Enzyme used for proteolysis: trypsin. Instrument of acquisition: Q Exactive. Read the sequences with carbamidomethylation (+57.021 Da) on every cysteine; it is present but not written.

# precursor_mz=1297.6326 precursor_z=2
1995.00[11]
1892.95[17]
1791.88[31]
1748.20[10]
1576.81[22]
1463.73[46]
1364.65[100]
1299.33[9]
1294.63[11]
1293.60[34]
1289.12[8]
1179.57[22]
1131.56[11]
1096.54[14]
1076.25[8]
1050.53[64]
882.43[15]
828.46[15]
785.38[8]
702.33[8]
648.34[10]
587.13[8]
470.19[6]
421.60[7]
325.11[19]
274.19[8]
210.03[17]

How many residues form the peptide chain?
25 residues.

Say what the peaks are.
274.19,y2+
648.34,y6+
882.43,y8+
1050.53,y10+
1179.57,y11+
1293.60,y12+
1364.65,y13+
1463.73,y14+
1576.81,y15+
1791.88,y17+
1892.95,y18+
1096.54,y21++
702.33,b7+
1131.56,b11+
785.38,b8-H2O+
1289.12,p-NH3++

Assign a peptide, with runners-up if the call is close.
LSSDPTTTSQLVANEPASFTGSEVR
P(correct): 0.99

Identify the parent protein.
Probable mitochondrial-processing peptidase subunit beta, mitochondrial (MPPbeta, Q42290), residues 303 to 327; number of other genes with the same peptide: 1.

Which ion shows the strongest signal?
The peak at m/z 1364.65 is assigned to y13+, which represents the last 13 residues (ANEPASFTGSEVR), charge 1+.

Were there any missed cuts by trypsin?
It has none.

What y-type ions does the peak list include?
y2, y6, y8, y10, y11, y12, y13, y14, y15, y17, y18 and y21.